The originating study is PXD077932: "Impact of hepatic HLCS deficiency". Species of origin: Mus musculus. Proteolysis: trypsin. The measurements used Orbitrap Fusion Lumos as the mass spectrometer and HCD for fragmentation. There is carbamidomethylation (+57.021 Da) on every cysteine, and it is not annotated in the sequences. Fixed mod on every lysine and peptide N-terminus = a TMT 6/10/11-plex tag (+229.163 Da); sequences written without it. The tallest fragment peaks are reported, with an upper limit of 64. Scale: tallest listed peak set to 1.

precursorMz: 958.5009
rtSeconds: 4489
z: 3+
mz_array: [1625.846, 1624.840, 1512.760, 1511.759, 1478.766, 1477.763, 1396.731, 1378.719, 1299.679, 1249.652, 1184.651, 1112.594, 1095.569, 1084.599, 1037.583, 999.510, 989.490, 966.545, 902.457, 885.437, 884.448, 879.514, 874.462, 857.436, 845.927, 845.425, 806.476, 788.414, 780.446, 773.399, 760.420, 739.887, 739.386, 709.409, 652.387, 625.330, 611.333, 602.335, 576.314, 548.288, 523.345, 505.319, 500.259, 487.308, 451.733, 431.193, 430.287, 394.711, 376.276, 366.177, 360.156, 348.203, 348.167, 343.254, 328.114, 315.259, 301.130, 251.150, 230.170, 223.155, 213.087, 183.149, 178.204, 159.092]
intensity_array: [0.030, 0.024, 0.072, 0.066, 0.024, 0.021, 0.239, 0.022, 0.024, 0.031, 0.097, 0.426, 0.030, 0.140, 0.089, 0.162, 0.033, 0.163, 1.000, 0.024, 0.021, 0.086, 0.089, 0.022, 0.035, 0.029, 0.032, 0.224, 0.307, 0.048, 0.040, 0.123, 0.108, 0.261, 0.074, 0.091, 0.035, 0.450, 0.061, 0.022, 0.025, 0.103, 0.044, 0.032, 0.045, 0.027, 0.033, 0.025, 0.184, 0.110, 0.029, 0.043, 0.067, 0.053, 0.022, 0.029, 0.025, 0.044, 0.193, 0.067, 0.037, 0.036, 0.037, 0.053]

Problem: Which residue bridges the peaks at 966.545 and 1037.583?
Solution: That is a gap of 71.038, so it matches alanine (A) (residue mass 71.037).

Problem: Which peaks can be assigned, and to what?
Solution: 376.28 [y1+]; 505.32 [y2+]; 652.39 [y3+]; 709.41 [y4+]; 780.45 [y5+]; 879.51 [y6+]; 966.55 [y7+]; 1037.58 [y8+]; 1184.65 [y9+]; 1299.68 [y10+]; 1396.73 [y11+]; 1511.76 [y12+]; 1624.84 [y13+]; 343.25 [b1+]; 430.29 [b2+]; 487.31 [b3+]; 602.34 [b4+]; 788.41 [b5+]; 902.46 [b6+]; 999.51 [b7+]; 1112.59 [b8+]; 1249.65 [b9+]; 625.33 [b9++]; 1477.76 [b11+]; 739.39 [b11++]; 845.43 [b13++]; 1378.72 [y11-H2O+]; 884.45 [b6-H2O+]; 885.44 [b6-NH3+]; 1095.57 [b8-NH3+]; 989.49 [b16-NH3++]; 315.26 [a1+]; 760.42 [a5+]; 874.46 [a6+]; 1084.60 [a8+]; 213.09 [int DP]; 223.16 [int LH-CO]; 251.15 [int LH]; 301.13 [int WN]; 328.11 [int DPD]; 348.20 [int PLH]; 360.16 [int PDF]; 366.18 [int HID]; 431.19 [int PDFA]; 576.31 [int PLHID]; 159.09 [imm. W]; 230.17 [tag ion]; 739.89 [b11++ isotope]; 845.93 [b13++ isotope]; 1478.77 [b11+ isotope]; 1512.76 [y12+ isotope]; 1625.85 [y13+ isotope]

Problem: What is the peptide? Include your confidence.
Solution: LSGDWNPLHIDPDFASVAGFEK
How sure: 0.99
Runners-up: nothing close

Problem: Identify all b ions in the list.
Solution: b1, b2, b3, b4, b5, b6, b7, b8, b9, b11 and b13.

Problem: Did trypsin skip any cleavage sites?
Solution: Missed cleavages: none.

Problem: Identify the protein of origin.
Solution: Peroxisomal multifunctional enzyme type 2 (Hsd17b4, P51660), residues 506 to 527.